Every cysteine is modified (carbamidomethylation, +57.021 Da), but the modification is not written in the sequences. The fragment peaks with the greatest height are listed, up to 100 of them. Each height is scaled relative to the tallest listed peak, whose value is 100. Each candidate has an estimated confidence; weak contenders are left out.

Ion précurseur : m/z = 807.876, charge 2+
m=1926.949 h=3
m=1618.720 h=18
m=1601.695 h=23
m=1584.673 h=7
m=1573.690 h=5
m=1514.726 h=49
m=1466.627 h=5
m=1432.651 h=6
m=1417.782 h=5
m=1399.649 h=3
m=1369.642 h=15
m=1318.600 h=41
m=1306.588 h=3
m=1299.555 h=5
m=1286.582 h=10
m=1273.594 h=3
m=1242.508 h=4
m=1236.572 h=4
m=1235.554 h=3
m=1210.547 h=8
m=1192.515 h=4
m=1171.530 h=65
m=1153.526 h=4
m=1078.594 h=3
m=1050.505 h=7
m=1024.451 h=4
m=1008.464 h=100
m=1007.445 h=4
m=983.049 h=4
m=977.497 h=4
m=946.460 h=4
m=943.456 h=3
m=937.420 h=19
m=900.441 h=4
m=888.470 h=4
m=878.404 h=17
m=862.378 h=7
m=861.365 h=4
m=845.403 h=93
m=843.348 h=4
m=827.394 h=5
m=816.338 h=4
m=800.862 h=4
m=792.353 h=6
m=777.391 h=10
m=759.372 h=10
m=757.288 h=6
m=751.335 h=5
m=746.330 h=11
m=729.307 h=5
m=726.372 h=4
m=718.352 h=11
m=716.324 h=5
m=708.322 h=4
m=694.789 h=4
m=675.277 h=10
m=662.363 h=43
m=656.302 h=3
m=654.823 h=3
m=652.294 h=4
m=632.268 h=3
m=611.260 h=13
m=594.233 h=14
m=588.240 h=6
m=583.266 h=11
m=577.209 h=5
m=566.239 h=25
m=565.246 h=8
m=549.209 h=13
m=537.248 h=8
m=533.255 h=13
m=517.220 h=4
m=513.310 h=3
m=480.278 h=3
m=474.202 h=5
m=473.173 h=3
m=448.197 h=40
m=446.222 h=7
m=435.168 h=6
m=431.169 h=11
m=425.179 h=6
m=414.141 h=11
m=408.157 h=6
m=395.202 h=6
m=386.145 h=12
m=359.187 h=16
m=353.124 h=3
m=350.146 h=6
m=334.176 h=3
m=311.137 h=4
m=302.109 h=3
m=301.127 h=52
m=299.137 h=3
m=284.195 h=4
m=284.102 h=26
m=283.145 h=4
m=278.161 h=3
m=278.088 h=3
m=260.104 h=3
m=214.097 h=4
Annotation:
m/z 662.363: y6
m/z 937.420: y8
m/z 777.391: y7
m/z 759.372: y7-H2O
m/z 1210.547: y10
m/z 537.248: a5
m/z 565.246: b5
m/z 1050.505: y9
m/z 395.202: y3
m/z 751.335: y13²⁺
m/z 1192.515: y10-H2O
m/z 334.176: b3
Proposed peptides:
  LYGACLCDPGLYGR - 90%
Molecular formula: C70H107N19O21S2
Intensity explained: 12%
Backbone bonds with an ion: 8 of 13
Protein match: Multiple epidermal growth factor-like domains protein 6 (MEGF6, O75095)
Residues: 622-635
Taxon: Homo sapiens
Observed mass: 1613.737 Da
Order taken from the database: Y2-G3, P9-L11, Y12-R14

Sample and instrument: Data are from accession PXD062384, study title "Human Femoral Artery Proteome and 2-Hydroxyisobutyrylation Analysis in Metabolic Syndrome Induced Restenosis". The sample analysed here came from Homo sapiens. Proteolysis: trypsin. What were the spectra measured on? timsTOF Pro. Charge deconvolution was applied to those fragments whose charge was readable.